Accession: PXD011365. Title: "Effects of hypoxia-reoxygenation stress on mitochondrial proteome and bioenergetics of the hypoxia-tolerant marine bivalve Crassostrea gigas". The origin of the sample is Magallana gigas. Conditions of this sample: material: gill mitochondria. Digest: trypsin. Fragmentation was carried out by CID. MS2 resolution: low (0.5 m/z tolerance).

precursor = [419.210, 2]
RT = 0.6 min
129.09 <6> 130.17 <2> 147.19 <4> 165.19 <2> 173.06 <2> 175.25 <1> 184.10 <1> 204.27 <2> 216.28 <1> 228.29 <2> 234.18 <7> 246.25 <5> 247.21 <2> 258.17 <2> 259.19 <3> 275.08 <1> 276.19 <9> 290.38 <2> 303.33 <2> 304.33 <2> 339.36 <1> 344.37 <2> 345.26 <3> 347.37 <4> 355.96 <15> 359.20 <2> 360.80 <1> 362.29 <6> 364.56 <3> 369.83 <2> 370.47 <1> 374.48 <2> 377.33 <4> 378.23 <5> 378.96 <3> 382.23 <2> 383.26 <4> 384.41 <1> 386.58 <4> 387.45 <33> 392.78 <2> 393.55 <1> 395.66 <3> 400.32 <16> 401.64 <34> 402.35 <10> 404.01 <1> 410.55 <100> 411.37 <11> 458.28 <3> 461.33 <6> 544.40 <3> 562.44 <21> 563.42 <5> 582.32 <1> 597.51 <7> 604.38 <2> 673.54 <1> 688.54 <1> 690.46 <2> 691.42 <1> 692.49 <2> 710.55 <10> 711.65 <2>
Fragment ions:
129.09 y1-H2O+
147.19 y1+
234.18 y2+
258.17 b2-H2O+
259.19 b2-NH3+
276.19 b2+
345.26 y3-NH3+
359.20 b3-H2O+
362.29 y3+
377.33 b3+
410.55 prec-H2O++
458.28 b4-H2O+
461.33 y4+
544.40 y5-H2O+
562.44 y5+
563.42 y5+ iso1
604.38 b5+
Peptide call: M[Oxidation]QTVQSK
Assignment confidence: 99%
Other possibilities: -
PTMs: oxidation on M1
Chemical formula: C33H60N10O13S
Share of listed intensity explained: 46%
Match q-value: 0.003
Protein match: Short-chain specific acyl-CoA dehydrogenase, mitochondrial (A0A8W8KE07)
Neutral mass: 836.405 Da
Residues whose order the peaks leave open: M1-Q2